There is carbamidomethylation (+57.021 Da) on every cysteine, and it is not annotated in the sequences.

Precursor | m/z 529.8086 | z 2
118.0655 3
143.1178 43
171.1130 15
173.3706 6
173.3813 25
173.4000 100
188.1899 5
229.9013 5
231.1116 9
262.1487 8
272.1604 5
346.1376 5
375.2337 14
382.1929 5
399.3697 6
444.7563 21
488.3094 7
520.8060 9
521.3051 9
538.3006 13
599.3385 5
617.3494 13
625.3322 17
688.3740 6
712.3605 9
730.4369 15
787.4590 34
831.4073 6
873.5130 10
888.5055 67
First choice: GITGLELIDK, confident
Mass error: +0.7 ppm
Bonds covered: 5 of 9
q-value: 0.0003
Protein: UvrABC system protein A (uvrA, A0A0D8FX64)
Residues: 678-687
Species: Ferrimicrobium acidiphilum
Observed mass: 1057.603 Da
Residues the ladder does not order: G1-I2, L7-K10
Labelled peaks: {"y4": 488.3094, "y5": 617.3494, "y6": 730.4369, "y7": 787.4590, "y8": 888.5055, "y8^2": 444.7563, "b2": 171.1130, "b3": 272.1604, "y5-18": 599.3385, "a2": 143.1178, "p-18^2": 520.8060, "p-18^2 isotope": 521.3051}

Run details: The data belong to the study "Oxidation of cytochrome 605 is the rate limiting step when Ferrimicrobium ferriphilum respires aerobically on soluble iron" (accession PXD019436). The specimen is from Ferrimicrobium acidiphilum DSM 19497. Experimental condition: run type: fraction series; strain: DSM 19497; material: cells; fraction: basic reverse phase fraction 09. Peptides were produced with trypsin as the protease. Instrument: Orbitrap Fusion; fragmentation: HCD.